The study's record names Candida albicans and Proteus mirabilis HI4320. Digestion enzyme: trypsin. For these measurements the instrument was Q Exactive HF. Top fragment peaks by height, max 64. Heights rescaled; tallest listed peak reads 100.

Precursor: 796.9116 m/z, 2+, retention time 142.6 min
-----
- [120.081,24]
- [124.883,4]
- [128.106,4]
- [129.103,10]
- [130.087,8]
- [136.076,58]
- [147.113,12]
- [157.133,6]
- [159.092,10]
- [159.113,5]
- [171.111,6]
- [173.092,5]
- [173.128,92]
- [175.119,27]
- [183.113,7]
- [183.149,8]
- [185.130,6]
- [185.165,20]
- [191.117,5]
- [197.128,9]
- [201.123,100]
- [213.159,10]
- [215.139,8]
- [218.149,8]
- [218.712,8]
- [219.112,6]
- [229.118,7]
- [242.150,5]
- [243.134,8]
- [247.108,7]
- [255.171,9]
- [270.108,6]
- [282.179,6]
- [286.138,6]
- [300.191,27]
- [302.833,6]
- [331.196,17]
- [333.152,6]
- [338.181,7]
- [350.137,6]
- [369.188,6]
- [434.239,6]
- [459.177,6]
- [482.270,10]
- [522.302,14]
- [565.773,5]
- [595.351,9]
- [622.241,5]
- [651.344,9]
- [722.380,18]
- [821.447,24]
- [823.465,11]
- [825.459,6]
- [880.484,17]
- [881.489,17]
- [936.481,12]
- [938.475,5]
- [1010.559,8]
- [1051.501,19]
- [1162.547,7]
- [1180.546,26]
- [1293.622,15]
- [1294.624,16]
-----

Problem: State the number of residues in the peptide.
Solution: It has 14 residues.

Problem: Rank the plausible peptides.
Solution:
1. SLVIEDDVAEALYR [very strong]

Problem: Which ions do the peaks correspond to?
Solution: immonium Y = 136.076 | internal AL-CO = 157.133 | internal VA = 171.111 | a2 = 173.128 | y1 = 175.119 | b2-H2O = 183.113 | internal AL = 185.130 | internal LV-CO = 185.165 | b2 = 201.123 | internal LV = 213.159 | internal IE-CO = 215.139 | internal IE = 243.134 | b3-H2O = 282.179 | internal DVA = 286.138 | b3 = 300.191 | y2 = 338.181 | y3-NH3 = 434.239 | y4 = 522.302 | y5 = 651.344 | y6 = 722.380 | y7 = 821.447 | y8 = 936.481 | y9 = 1051.501 | y10 = 1180.546 | y11 = 1293.622 | y11 isotope = 1294.624

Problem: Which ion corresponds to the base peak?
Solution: The m/z 201.123 peak is b2, meaning the first 2 residues (SL), charge 1+.

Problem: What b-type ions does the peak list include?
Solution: b2 and b3.

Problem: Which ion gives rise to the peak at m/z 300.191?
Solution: The peak at m/z 300.191 is the ion b3, which here means the first 3 residues (SLV), charge 1+.